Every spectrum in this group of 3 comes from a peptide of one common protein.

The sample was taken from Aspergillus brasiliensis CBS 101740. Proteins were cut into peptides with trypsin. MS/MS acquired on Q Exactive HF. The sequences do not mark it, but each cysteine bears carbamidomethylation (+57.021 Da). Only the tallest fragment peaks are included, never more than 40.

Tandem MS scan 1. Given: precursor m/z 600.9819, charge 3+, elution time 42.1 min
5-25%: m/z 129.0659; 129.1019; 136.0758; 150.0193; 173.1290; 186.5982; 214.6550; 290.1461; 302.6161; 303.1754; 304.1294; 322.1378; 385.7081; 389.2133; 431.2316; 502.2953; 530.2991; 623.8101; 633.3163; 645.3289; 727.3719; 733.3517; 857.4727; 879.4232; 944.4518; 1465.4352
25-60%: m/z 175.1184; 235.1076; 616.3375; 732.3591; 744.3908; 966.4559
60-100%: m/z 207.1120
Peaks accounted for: {"y1 +R": 175.1184, "y2 +D": 290.1461, "y3 +V": 389.2133, "y4 +I": 502.2953, "y5 +N": 616.3375, "y6 +Q": 744.3908, "y7 +L": 857.4727, "b8": 944.4518, "y3-17^2+": 186.5982, "y6-17": 727.3719}
Best candidate: M[+15.9949]PQKLDSQLQNIVDR
Conf.: 99%
Further peaks fit a co-eluting peptide: SFSFSDVQQR/2 at m/z 600.79, with b2 235.1076, y2 303.1754, b3 322.1378, y3 431.2316, y4 530.2991, y5 645.3289, y6 732.3591, y7 879.4232, y8 966.4559

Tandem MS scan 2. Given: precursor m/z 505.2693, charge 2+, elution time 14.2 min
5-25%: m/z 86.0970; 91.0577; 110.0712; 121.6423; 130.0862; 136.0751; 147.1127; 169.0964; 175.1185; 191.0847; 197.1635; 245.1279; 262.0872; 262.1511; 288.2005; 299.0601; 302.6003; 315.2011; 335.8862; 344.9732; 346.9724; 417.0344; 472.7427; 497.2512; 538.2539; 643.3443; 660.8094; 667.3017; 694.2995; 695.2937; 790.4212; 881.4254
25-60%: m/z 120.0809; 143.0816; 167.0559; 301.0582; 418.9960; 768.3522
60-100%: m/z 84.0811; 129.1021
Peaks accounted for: {"y1 +R": 175.1185, "y2 +S": 262.1511, "y4 +FE": 538.2539, "y5 +E": 667.3017, "y6 +T": 768.3522, "y7 +L": 881.4254, "y2-17": 245.1279, "immonium K-17": 84.0811, "immonium L/I": 86.0970, "immonium F": 120.0809}
Best candidate: KLTEFESR
Conf.: 99%

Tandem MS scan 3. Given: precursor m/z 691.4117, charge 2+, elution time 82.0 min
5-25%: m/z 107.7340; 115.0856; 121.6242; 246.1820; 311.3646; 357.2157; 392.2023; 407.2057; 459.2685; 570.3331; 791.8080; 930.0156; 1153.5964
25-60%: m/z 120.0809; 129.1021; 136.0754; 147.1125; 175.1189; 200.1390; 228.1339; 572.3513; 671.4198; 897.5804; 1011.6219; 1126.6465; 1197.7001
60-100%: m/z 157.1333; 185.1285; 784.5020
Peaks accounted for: {"y1 +R": 175.1189, "y4 +LNG": 459.2685, "y5 +L": 572.3513, "y6 +V": 671.4198, "y7 +L": 784.5020, "y8 +L": 897.5804, "y10 +GG": 1011.6219, "y11 +D": 1126.6465, "y12 +A": 1197.7001, "b2 +AL": 185.1285, "a2": 157.1333, "int(LN-28)": 200.1390, "int(LN)": 228.1339}
Best candidate: ALADGGLLVLLNGR
Conf.: 99%

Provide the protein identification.
Uncharacterized protein (ASPBRDRAFT_341015, A0A1L9U753).